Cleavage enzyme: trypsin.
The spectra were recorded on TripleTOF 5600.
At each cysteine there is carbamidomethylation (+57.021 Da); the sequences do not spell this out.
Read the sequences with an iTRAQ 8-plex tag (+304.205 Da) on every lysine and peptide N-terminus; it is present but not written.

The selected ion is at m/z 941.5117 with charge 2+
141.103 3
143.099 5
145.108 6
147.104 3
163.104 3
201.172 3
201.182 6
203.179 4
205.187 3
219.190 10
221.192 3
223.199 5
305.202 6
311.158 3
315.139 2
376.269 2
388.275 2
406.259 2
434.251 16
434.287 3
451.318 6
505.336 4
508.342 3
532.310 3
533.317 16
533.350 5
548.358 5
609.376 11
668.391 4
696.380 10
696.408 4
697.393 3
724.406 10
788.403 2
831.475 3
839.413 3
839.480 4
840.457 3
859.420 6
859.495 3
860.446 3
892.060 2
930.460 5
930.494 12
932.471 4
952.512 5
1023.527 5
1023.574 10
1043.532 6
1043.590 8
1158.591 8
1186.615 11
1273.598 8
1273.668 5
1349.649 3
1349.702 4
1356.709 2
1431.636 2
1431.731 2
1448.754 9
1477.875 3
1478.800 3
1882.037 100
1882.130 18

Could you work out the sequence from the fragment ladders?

The neutral mass is 1881.009 Da for the 2+ precursor at m/z 941.5117.

The y series goes from the C-terminus, and its starting value is water plus a proton (19.018):
y1 451.318: +432.300 = K(+304.21)
y2 508.342: +57.024 = G
y3 609.376: +101.034 = T
y4 724.406: +115.030 = D
y6 952.512: +228.106 = a mass that would fit D + L/I, or E + V, or M + P
y8 1186.615: +234.103 = a mass that would fit A + Y, or F + S, or H + P
y10 1448.754: +262.139 = a mass that would fit V + Y
Gap from the last y ion to MH+: 433.26 = E with the terminal +304.21

Start at 1.007 (a proton) and follow the b series from the N-terminus:
b1 434.251: +433.244 = E with the terminal +304.21
b2 533.317: +99.066 = V
b3 696.380: +163.063 = Y
b5 930.494: +234.114 = a mass that would fit A + Y, or F + S, or H + P
b6 1043.590: +113.096 = L/I

From b 1043.590, y 724.406 and the neutral mass: 115.03 = D

What the steps support is EVY[234.114 Da]LDDTGK; they leave the rest open. L = Leu or Ile.

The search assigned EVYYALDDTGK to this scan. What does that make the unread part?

234.114 = YA (calculated 234.100)
Peptide mass: 1880.998 Da (calculated).

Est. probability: 99%
Matched peaks:
451.318: y1
508.342: y2
609.376: y3
724.406: y4
952.512: y6
1023.574: y7
1186.615: y8
1349.702: y9
1448.754: y10
434.251: b1
533.317: b2
696.380: b3
930.494: b5
1043.590: b6
1158.591: b7
1273.598: b8
434.287: y1-NH3
1431.731: y10-NH3
406.259: a1
505.336: a2
668.391: a3